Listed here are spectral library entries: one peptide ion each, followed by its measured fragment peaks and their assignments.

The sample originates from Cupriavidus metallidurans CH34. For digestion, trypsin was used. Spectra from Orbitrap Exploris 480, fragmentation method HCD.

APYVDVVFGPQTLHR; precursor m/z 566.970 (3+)
155.081 : 87 "internal-GP"
169.097 : 464 "b2"
172.106 : 69
175.119 : 596 "y1"
187.108 : 251 "internal-VD-CO"
187.146 : 54
191.118 : 63
198.124 : 93 "internal-PQ-CO"
209.330 : 49
215.102 : 308 "internal-VD"
219.149 : 84
226.119 : 415 "internal-PQ"
233.128 : 327 "internal-PY-CO"
235.145 : 206 "internal-YV-CO"
244.164 : 96
256.074 : 56
261.123 : 355 "internal-PY"
263.139 : 67 "internal-YV"
283.137 : 57
309.155 : 72
312.177 : 216 "y2"
314.170 : 331 "internal-VDV"
319.181 : 161 "y5-NH3++"
332.159 : 200 "b3"
339.201 : 56
341.218 : 131
358.693 : 84
360.192 : 203 "internal-PYV"
367.210 : 85 "y6-H2O++"
376.214 : 495 "y6++"
378.164 : 261 "internal-YVD"
395.720 : 83 "y7-H2O++"
403.234 : 121 "internal-VVFG"
404.724 : 249 "y7++"
425.264 : 157 "y3"
475.218 : 463 "internal-PYVD"
477.233 : 92 "internal-YVDV"
478.257 : 199 "y8++"
478.766 : 74
518.263 : 70 "a5"
526.310 : 534 "y4"
546.263 : 207 "b5"
574.289 : 263 "internal-PYVDV"
582.359 : 114
617.333 : 149 "a6"
627.326 : 55
637.341 : 146 "y5-NH3"
645.330 : 213 "b6"
648.388 : 85
654.373 : 358 "y5"
673.357 : 143 "internal-PYVDVV"
716.395 : 73 "a7"
731.368 : 77
744.404 : 74 "b7"
747.450 : 61
751.419 : 579 "y6"
791.426 : 101 "y7-NH3"
795.377 : 106
808.442 : 999 "y7"
844.461 : 185
908.447 : 92
938.497 : 124 "y8-NH3"
947.566 : 91
955.511 : 910 "y8"
1054.573 : 289 "y9"
1268.679 : 116 "y11"
1269.653 : 68
Match confidence: 99%